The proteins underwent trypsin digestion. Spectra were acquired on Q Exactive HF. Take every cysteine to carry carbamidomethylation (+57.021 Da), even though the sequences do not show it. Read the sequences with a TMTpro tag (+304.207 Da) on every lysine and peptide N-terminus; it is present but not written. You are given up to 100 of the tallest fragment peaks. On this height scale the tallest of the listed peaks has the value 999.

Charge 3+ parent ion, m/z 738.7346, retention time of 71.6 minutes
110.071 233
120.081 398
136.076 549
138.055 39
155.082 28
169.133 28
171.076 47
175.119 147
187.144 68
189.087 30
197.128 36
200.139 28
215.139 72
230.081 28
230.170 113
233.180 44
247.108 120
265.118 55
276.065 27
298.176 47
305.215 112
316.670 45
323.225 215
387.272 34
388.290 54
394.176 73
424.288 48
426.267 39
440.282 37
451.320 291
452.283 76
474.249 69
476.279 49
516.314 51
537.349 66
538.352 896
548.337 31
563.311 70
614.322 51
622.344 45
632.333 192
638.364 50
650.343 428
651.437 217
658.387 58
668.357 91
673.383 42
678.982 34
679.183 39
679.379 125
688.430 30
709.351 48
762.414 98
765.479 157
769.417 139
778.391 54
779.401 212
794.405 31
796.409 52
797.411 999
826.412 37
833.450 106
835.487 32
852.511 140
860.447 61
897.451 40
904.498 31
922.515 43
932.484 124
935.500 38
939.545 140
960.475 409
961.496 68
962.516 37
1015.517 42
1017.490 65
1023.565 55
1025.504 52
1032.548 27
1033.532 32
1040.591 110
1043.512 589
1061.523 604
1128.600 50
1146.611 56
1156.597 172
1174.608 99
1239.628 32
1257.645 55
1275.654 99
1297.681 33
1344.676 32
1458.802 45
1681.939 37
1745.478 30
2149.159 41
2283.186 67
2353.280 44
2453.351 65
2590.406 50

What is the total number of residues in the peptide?
The peptide has 15 residues.

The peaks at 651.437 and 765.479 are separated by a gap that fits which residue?
Here the gap is 114.042, a match for asparagine (N) with its residue mass of 114.043.

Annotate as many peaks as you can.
[(451.32, "y1"), (538.35, "y2"), (651.44, "y3"), (765.48, "y4"), (852.51, "y5"), (939.55, "y6"), (1040.59, "y7"), (476.28, "b2"), (563.31, "b3"), (650.34, "b4"), (797.41, "b5"), (960.48, "b6"), (1061.52, "b7"), (1174.61, "b8"), (1275.65, "b9"), (835.49, "y5-NH3"), (922.52, "y6-NH3"), (1023.57, "y7-NH3"), (632.33, "b4-H2O"), (779.40, "b5-H2O"), (1043.51, "b7-H2O"), (1156.60, "b8-H2O"), (1257.65, "b9-H2O"), (1344.68, "b10-H2O"), (622.34, "a4"), (769.42, "a5"), (932.48, "a6"), (1033.53, "a7"), (1146.61, "a8"), (171.08, "int. TS-H2O"), (187.14, "int. TL-CO"), (189.09, "int. TS"), (197.13, "int. TL-H2O"), (215.14, "int. TL"), (247.11, "int. YT-H2O"), (265.12, "int. YT"), (120.08, "immonium F"), (136.08, "immonium Y"), (305.22, "intact tag")]

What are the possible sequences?
GNSSFYTLTSSNISK
Reliability: 0.99
Runners-up: nothing close

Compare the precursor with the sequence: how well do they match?
The calculated m/z comes out at 738.7348, for an error of -0.2 ppm.

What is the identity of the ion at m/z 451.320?
Ion: y1. m/z: 451.320. Corresponds to the last residue (K), charge 1+.

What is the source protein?
Nuclear pore complex protein Nup133 (Nup133, D3Z8B2), residues 281 to 295; it is shared, with other genes numbering 1.

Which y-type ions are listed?
y1, y2, y3, y4, y5, y6 and y7.